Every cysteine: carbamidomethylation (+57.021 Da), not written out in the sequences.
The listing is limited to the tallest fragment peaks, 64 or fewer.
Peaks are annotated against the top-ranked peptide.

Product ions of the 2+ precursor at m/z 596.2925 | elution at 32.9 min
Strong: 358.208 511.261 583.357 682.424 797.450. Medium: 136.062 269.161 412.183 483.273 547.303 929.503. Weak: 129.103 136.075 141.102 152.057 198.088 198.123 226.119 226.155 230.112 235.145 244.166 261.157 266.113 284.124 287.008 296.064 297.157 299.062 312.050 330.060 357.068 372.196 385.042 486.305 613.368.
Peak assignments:
y2 +NK 261.16
y3 +P 358.21
y4 +K 486.31
y5 +P 583.36
y6 +V 682.42
y7 +D 797.45
b3 +AGS[Phospho] 296.06
y1-H2O 129.10
y9-H3PO4++ 483.27
b3-H3PO4 198.09
b4-H3PO4 297.16
b5-H3PO4 412.18
parent-H3PO4++ 547.30
int(PK) 226.16
Proposed peptide: AGS[Phospho]VDVPKPNK
Match confidence: 99%
Mods: phosphorylation on S3 | Monoisotopic mass: 1190.5697 Da | Mass error: +0.7 ppm | Explained intensity: 71% | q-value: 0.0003 | Protein: 28S rRNA (cytosine-C(5))-methyltransferase (Nop2, Q922K7) | Measured neutral mass: 1190.570 Da | Residues whose order the peaks leave open: A1-S3, N10-K11

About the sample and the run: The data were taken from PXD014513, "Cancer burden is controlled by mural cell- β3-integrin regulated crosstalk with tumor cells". The specimen is from Mus musculus. The sample: extract: TiO2 phosphopeptide enrichment. Digestion enzyme: trypsin. The experiment used Q Exactive Plus as its mass spectrometer.